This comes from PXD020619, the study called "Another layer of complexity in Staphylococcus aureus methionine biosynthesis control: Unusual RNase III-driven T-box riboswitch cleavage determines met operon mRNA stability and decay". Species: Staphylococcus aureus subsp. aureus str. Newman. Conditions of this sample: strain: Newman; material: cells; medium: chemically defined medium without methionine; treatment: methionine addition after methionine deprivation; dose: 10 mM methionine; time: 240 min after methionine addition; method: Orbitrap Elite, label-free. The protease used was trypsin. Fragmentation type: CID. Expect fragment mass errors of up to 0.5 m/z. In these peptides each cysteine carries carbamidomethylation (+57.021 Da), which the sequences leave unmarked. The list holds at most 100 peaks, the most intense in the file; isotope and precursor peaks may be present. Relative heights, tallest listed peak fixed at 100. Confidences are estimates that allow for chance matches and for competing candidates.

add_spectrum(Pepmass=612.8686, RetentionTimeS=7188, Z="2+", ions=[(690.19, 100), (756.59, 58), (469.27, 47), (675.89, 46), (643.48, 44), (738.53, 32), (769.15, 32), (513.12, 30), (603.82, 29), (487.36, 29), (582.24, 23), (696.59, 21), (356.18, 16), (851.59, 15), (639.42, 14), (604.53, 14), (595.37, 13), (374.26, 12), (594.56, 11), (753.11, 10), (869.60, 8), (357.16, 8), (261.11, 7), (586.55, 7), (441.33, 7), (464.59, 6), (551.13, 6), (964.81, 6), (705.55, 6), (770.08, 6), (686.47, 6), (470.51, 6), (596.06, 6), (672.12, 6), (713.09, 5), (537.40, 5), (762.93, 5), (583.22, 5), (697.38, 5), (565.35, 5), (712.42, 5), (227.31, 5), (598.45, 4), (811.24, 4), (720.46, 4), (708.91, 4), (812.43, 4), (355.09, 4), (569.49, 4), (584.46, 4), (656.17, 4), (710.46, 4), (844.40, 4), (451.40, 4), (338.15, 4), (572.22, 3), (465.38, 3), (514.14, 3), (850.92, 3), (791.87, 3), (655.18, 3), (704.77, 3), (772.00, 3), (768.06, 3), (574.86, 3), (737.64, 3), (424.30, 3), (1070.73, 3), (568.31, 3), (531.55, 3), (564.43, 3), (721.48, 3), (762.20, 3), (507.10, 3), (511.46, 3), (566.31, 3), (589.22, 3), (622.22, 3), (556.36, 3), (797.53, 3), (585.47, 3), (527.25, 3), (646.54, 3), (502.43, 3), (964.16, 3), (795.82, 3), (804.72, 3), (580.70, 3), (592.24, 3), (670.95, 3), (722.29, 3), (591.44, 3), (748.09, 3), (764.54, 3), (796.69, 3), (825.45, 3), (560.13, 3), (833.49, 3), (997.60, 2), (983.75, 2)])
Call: (+26.02)-AGSNILGVILNK
Certainty: fairly confident
Mods: an acetaldehyde adduct on the N-terminus | Theoretical neutral mass: 1223.7238 Da | Mass error: -0.9 ppm | Share of listed intensity explained: 40% | Cleavages seen: 9 of 11 | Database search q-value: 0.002 | Protein: non-specific protein-tyrosine kinase (capB, A0A0H3K5M2) | Residues: 204-215 | Taxon: Staphylococcus aureus | Residues whose order the peaks leave open: A1-G2, N11-K12
Labelled peaks:
| m/z | ion |
|---|---|
| 261.11 | y2 |
| 374.26 | y3 |
| 487.36 | y4 |
| 643.48 | y6 |
| 756.59 | y7 |
| 869.60 | y8 |
| 983.75 | y9 |
| 1070.73 | y10 |
| 356.18 | b4 |
| 469.27 | b5 |
| 582.24 | b6 |
| 639.42 | b7 |
| 738.53 | b8 |
| 851.59 | b9 |
| 338.15 | b4-H2O |
| 565.35 | b6-NH3 |
| 720.46 | b8-H2O |
| 833.49 | b9-H2O |
| 441.33 | a5 |
| 603.82 | precursor-H2O^2 |
| 583.22 | b6+i |